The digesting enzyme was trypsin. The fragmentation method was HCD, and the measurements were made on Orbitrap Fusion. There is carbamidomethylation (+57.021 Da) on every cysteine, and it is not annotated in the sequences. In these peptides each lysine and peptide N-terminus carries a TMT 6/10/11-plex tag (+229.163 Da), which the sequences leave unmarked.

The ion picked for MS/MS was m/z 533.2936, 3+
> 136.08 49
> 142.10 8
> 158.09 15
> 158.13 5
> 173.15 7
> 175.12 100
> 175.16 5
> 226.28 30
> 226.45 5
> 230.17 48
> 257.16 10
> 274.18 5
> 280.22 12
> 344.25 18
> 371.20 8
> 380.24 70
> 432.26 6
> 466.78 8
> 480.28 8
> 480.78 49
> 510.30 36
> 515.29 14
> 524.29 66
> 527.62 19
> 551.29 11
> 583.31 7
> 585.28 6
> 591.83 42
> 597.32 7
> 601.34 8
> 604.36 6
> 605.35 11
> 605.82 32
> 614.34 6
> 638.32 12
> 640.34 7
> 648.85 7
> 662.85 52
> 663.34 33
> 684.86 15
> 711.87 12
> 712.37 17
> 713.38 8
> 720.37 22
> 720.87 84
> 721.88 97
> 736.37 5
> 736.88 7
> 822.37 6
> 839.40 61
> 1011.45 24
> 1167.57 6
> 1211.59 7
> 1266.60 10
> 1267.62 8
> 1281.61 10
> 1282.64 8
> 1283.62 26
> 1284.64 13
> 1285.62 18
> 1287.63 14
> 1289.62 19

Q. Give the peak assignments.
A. 175.12: y1 +R, 551.29: y4 +YNV, 638.32: y5 +S, 839.40: y7 +SN, 1011.45: y9 +GD, 380.24: b3^2+ +KGD, 480.78: b5^2+ +SN, 524.29: b6^2+ +S, 605.82: b7^2+ +Y, 662.85: b8^2+ +N, 158.09: y1-NH3, 257.16: y2-NH3, 371.20: y3-NH3, 822.37: y7-NH3, 515.29: b6-H2O^2+, 597.32: b7-NH3^2+, 527.62: p-NH3^3+, 136.08: imm(Y), 230.17: intact tag

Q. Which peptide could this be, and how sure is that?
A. KGDSNSYNVR
ID confidence: confident, 99%

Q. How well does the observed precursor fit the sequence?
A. Theoretical m/z = 533.2948, thus error = -2.2 ppm.

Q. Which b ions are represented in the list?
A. b3, b5, b6, b7 and b8.

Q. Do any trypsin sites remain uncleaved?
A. Total missed: 1 (after K1).

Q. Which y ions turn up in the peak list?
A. y1, y4, y5, y7 and y9.